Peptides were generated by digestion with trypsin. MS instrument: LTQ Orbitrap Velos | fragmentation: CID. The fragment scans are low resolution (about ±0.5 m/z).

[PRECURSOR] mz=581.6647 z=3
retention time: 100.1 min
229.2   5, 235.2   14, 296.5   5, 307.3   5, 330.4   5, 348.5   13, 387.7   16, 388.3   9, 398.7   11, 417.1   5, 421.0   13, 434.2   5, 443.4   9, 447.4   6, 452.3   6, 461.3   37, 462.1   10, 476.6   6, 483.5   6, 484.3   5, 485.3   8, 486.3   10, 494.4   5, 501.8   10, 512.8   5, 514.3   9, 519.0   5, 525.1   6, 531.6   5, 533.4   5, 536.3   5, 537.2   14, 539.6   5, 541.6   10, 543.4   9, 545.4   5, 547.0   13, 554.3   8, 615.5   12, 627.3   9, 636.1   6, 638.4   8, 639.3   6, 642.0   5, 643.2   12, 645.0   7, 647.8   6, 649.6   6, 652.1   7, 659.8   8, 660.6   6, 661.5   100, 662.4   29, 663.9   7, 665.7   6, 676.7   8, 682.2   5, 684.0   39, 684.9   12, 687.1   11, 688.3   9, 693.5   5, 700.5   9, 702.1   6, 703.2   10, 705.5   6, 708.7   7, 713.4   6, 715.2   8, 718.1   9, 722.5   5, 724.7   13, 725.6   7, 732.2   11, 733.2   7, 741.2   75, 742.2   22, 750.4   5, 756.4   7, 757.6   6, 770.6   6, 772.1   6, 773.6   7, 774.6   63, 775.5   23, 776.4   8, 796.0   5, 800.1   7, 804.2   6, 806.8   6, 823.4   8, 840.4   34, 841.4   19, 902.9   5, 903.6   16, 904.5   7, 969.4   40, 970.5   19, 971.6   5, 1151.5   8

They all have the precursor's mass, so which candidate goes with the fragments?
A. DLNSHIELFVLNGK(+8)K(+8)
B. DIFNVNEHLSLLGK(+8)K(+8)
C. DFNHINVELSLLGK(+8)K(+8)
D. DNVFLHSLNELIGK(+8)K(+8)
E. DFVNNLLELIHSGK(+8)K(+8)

DFNHINVELSLLGK(+8)K(+8), choice C. Matches (b and y ions) = 5 for A, 14 for B, 19 for C, 6 for D and 4 for E.

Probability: 0.99
What each peak is:
461.3  y4
661.5  y6
774.6  y7
387.7  y7^2
903.6  y8
452.3  y8^2
501.8  y9^2
615.5  y11^2
684.0  y12^2
543.4  y14^3
514.3  b4
627.3  b5
840.4  b7
421.0  b7^2
969.4  b8
485.3  b8^2
541.6  b9^2
642.0  b11^2
1151.5  b10-18
718.1  b13-18^2
443.4  y8-18^2 or y4-18
741.2  b6 or y13^2
462.1  y4 M+1
662.4  y6 M+1
775.5  y7 M+1
841.4  b7 M+1
904.5  y8 M+1
970.5  b8 M+1